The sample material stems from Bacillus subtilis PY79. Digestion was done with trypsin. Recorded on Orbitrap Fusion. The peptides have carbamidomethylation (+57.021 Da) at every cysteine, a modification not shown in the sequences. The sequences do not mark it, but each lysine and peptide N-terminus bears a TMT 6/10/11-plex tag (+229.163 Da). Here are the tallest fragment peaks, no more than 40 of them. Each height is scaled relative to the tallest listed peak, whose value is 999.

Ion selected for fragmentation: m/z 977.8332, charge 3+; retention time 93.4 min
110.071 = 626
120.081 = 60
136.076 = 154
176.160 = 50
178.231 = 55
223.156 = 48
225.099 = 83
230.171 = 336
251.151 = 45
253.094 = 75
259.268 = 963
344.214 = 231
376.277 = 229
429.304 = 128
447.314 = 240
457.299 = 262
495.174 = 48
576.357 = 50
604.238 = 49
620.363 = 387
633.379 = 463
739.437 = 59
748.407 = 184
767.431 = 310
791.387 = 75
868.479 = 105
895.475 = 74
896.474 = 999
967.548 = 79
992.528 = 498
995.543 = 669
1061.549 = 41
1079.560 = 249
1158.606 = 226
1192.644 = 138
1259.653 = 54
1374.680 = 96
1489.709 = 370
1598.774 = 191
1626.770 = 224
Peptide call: NIYFEVYTDDHLLSPFDGEAK (confident, 99%)
Molecular formula: C130[13C]8H201N27[15N]2O41 | Mass error: +1.2 ppm | Share of listed intensity explained: 87% | Bonds covered: 20 of 20 | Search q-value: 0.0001 | From protein: 5-amino-6-(5-phospho-D-ribitylamino)uracil phosphatase YwtE (ywtE, P96741) | Organism: Bacillus subtilis | Observed mass: 2930.478 Da | Residues the ladder does not order: none
Fragment ions: y1 376.277, y2 447.314, y3 576.357, y4 633.379, y5 748.407, y6 895.475, y7 992.528, y8 1079.560, y9 1192.644, b1 344.214, b2 457.299, b3 620.363, b4 767.431, b5 896.474, b6 995.543, b7 1158.606, b8 1259.653, b9 1374.680, b10 1489.709, b11 1626.770, y8-H2O 1061.549, a2 429.304, a4 739.437, a5 868.479, a6 967.548, a11 1598.774, internal HL-CO 223.156, internal DH-CO 225.099, internal HL 251.151, internal DH 253.094, internal YTDD 495.174, imm. H 110.071, imm. F 120.081, imm. Y 136.076, tag ion 230.171